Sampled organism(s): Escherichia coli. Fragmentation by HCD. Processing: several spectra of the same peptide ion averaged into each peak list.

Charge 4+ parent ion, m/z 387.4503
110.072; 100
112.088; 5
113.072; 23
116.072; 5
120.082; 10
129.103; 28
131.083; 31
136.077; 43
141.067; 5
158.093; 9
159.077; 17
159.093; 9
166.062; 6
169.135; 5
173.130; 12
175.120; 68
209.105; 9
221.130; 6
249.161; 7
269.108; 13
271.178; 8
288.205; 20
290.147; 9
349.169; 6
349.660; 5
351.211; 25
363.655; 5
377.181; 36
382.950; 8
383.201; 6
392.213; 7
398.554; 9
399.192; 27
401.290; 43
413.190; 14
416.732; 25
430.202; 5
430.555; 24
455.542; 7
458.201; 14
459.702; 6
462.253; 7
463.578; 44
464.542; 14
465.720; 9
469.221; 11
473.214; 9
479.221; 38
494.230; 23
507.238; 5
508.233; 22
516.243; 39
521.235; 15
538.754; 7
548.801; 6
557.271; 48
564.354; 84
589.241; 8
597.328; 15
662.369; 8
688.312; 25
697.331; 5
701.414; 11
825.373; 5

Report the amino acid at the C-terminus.
Arginine, written R.

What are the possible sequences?
GTVDRADMHYIIR
Assignment confidence: very high, 99%

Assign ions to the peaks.
y1 +R 175.12
y2 +I 288.21
y3 +I 401.29
y4 +Y 564.35
y5 +H 701.41
y5 2+ 351.21
y6 2+ +M 416.73
y9 3+ +RAD 392.21
y10 3+ +D 430.56
y11 3+ +V 463.58
b2 +GT 159.08
y1-NH3 158.09
y2-NH3 271.18
b2-H2O 141.07
b7-H2O 697.33
b7-H2O 2+ 349.17
b7-NH3 2+ 349.66
a2 131.08
p-H2O 4+ 382.95
int(MH) 269.11
int(DRAD) 458.20
immonium H 110.07
immonium R-NH3 112.09
immonium Y 136.08
p-H2O 4+ 13C 383.20